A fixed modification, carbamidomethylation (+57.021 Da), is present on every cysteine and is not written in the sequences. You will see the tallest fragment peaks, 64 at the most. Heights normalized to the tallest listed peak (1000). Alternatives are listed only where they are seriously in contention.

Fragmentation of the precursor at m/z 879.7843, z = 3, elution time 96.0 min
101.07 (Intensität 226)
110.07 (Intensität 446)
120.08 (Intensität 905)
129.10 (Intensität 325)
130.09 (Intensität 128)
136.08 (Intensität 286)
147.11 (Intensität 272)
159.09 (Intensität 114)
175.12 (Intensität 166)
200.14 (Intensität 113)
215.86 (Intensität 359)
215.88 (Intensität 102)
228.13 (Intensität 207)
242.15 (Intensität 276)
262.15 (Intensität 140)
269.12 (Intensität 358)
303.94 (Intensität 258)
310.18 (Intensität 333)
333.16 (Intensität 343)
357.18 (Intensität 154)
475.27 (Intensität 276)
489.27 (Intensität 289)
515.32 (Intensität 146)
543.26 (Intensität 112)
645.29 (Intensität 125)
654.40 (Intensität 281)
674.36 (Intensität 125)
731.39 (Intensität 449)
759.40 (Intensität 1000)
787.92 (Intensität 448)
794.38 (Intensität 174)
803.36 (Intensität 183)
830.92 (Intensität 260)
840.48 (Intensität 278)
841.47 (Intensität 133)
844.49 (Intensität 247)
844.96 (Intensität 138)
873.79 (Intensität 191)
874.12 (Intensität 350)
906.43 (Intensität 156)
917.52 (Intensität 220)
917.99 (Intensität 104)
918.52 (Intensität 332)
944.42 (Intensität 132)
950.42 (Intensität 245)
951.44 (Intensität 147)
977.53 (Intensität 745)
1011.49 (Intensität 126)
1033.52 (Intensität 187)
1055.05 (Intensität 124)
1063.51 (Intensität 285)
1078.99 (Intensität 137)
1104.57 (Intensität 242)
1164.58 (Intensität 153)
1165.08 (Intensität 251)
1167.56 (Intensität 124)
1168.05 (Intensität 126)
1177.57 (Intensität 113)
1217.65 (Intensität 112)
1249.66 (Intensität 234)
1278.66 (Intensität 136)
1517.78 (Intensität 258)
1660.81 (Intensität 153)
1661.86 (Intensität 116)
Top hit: RVGLVEWHPTTANILFSAGYDYK
Estimated confidence: 99%
Theoretical neutral mass: 2636.3387 Da
Precursor mass error: -2.9 ppm
Matched intensity: 51%
Bonds covered: 11 of 22
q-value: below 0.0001
Source protein: Coronin-2A (Coro2a, Q8C0P5)
Organism: Mus musculus
Precursor neutral mass: 2636.331 Da
Order not shown by the fragments: R1-E6, P9-A12, S17-A18, G19-D21
Assignments:
110.07 → imm H
120.08 → imm F
129.10 → y1-H2O
130.09 → y1-NH3
136.08 → imm Y
147.11 → y1
159.09 → imm W
200.14 → internal-NI-CO
228.13 → internal-NI
310.18 → y2
489.27 → b8 2+
645.29 → y5
654.40 → b6
674.36 → b12 2+
731.39 → b13 2+
787.92 → b14 2+
803.36 → y7
830.92 → y15 2+
840.48 → b7
873.79 → precursor-H2O 3+
874.12 → precursor-NH3 3+
917.99 → b16 2+
950.42 → y8
977.53 → b8
1063.51 → y9
1164.58 → b21 2+
1165.08 → b21 2+ 13C
1660.81 → y15

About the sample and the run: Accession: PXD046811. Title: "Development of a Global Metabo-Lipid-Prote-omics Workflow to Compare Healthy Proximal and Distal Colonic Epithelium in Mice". Sample origin: Mus musculus. The digesting enzyme was trypsin. How were the spectra acquired? On Q Exactive HF-X, using HCD.